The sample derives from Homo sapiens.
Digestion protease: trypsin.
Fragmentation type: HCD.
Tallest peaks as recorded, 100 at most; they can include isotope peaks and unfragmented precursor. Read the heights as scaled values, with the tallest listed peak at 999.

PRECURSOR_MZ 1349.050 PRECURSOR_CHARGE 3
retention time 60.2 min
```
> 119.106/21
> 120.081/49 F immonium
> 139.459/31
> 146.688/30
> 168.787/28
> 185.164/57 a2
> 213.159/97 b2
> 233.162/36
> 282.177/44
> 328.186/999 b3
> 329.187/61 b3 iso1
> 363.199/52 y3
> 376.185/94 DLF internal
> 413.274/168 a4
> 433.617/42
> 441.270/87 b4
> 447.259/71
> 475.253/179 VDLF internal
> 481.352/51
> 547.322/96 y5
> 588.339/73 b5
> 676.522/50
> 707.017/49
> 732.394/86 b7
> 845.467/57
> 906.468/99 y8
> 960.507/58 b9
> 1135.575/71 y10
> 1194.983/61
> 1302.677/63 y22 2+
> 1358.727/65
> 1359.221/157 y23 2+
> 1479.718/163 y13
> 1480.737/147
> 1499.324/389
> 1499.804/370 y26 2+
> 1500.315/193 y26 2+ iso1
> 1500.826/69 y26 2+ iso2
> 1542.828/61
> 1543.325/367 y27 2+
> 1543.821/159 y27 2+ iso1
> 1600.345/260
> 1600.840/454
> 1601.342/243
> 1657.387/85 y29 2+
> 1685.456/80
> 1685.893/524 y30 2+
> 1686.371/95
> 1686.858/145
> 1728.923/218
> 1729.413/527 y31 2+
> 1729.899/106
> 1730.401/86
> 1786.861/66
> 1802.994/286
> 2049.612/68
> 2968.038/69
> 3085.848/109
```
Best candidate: IVDLFSGLDSPAILVLVN[Deamidated]YIFFKGTWTQPFDLASTR (prob. 0.90)
Mods: deamidation on N18
Intensity explained: 59%
Bonds covered: 15 of 35
Taxon: Homo sapiens
Observed mass: 4044.128 Da
Stretches of unproven order: I1-V2, L8-D9, P11-I13, V15-K23, G24-W26, T27-Q28, P29-D31, L32-A33, S34-R36